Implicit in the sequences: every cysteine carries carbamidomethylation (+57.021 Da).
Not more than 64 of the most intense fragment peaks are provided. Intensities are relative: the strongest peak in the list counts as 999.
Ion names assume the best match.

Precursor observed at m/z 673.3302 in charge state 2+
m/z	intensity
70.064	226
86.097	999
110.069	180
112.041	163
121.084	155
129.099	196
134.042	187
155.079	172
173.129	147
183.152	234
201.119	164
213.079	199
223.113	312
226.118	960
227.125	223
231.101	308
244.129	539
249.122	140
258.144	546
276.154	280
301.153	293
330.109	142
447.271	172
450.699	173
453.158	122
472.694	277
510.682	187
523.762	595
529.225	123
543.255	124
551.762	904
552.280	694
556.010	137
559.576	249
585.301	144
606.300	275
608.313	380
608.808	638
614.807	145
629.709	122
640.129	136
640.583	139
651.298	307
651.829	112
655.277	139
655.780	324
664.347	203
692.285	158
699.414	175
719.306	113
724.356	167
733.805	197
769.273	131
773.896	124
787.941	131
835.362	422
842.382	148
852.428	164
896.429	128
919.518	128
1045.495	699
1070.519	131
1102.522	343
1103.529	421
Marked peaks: imm L/I at 86.097, b2-H2O at 226.118, y10²⁺ at 551.762, y9 at 1045.495, y2-H2O at 258.144, b2 at 244.129, y7 at 835.362, y10 M+1 at 1103.529, y11²⁺ at 608.313, y10 at 1102.522, b3 at 301.153, y2 at 276.154, imm P at 70.064, b10 at 1070.519, y10-NH3²⁺ at 543.255
Rank 1: (+43.01)-SIGPLDDETVEK, 30%
Observed mass: 1344.646 Da

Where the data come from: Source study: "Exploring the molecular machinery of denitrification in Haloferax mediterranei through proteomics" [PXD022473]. The biological source of the sample is Haloferax mediterranei ATCC 33500. Conditions of this sample: strain: R-4 (ATCC 33500); material: membrane fraction (detergent micelles); genotype: wild type; treatment: anaerobic with 50 mM nitrate (denitrifying); time: 6 days anaerobic incubation; medium: 20% salt water with 0.5% yeast extract; extract: Triton X-100 solubilised membrane proteins; method: reversed-phase peptide LC, positive ESI QTOF, Auto MS/MS. The digestion used trypsin. The data were collected using CID fragmentation.